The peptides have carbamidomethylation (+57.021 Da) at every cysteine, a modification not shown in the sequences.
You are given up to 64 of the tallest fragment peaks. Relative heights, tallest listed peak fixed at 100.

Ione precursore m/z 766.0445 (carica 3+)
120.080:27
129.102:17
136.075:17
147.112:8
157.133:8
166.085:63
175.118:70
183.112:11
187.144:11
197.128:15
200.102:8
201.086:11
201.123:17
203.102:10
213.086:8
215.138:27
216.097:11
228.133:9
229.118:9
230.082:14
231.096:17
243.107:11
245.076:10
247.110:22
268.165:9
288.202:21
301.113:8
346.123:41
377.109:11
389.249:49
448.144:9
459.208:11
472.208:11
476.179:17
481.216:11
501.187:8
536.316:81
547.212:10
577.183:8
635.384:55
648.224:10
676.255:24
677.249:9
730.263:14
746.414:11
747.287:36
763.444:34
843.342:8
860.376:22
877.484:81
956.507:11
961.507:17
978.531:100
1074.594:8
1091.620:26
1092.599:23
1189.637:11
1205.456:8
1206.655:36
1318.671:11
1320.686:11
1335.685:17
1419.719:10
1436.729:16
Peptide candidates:
1. VM[Oxidation]NDAEALTEDLTNQVFTIR: high
Mods: oxidation on M2 | Elemental formula: C97H158N26O36S | Monoisotopic mass: 2295.1053 Da | Mass error: +2.8 ppm | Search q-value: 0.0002 | Measured neutral mass: 2295.112 Da | Order not fixed by the main ion series: V1-M2, N3-D4, E10-D11
Matched peaks: y1 at 175.118; y2 at 288.202; y3 at 389.249; y4 at 536.316; y5 at 635.384; y6 at 763.444; y7 at 877.484; y8 at 978.531; y9 at 1091.620; y11 at 1335.685; y12 at 1436.729; b2 at 247.110; b4 at 476.179; b5 at 547.212; b6 at 676.255; b7 at 747.287; b8 at 860.376; y6-17 at 746.414; y8-17 at 961.507; y9-17 at 1074.594; b2-64 at 183.112; b7-17 at 730.263; internal LT-28 at 187.144; internal LT-18 at 197.128; internal AE at 201.086; internal DL-28 at 201.123; internal TE-28 at 203.102; internal TE-18 at 213.086; internal LT at 215.138; internal TN at 216.097; internal QV at 228.133; internal DL at 229.118; internal TE at 231.096; internal NQ at 243.107; internal ED at 245.076; internal NDA at 301.113; internal TED at 346.123; internal M[Oxidation]ND at 377.109; internal M[Oxidation]NDA at 448.144; internal LTED at 459.208; imm. F at 120.080

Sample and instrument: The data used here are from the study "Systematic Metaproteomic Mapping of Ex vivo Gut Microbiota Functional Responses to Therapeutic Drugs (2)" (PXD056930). Conditions of this sample: organism: human gut metagenome; material: feces (ex vivo cultured gut microbiota). Protease: trypsin. The fragmentation method was HCD, and the measurements were made on Orbitrap Exploris 480.